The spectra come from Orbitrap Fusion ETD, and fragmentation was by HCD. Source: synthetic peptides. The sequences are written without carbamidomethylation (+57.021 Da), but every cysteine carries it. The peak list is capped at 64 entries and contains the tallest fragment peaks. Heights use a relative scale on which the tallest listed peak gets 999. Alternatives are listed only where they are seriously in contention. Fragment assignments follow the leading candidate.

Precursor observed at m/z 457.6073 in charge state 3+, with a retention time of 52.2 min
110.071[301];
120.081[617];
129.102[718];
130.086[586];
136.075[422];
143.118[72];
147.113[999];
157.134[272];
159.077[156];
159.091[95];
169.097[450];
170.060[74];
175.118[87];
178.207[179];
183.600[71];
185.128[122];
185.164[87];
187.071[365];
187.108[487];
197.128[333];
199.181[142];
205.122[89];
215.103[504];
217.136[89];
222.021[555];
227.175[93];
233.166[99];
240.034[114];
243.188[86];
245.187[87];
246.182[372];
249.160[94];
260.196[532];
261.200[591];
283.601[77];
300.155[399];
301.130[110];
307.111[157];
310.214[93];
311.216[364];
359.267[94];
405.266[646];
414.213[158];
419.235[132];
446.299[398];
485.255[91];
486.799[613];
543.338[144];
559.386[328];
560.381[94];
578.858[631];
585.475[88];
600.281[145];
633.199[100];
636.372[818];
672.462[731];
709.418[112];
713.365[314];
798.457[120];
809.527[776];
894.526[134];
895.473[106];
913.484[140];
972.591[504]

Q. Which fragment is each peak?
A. 147.113 -> y_1 | 636.372 -> y_11^2 | 809.527 -> y_7 | 672.462 -> y_6 | 129.102 -> y_1-H2O | 405.266 -> y_7^2 | 578.858 -> y_10^2 | 486.799 -> y_8^2 | 130.086 -> y_1-NH3 | 972.591 -> y_8 | 215.103 -> b_2 | 187.108 -> a_2 | 136.075 -> Imm-Y | 300.155 -> internal DAL | 446.299 -> y_4 | 246.182 -> y_2 | 187.071 -> internal DA | 559.386 -> y_5 | 110.071 -> Imm-H | 157.134 -> internal AL-CO | 414.213 -> internal LYH | 159.077 -> internal DA-CO | 543.338 -> y_9^2 | 199.181 -> internal LL-CO | 185.128 -> internal AL | 301.130 -> internal YH | 560.381 -> y_5+i | 359.267 -> y_3 | 227.175 -> internal LL | 485.255 -> internal ALYH

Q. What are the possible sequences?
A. VDALYHLLSIVK
Confidence in the match: 99%

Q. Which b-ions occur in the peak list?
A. b2.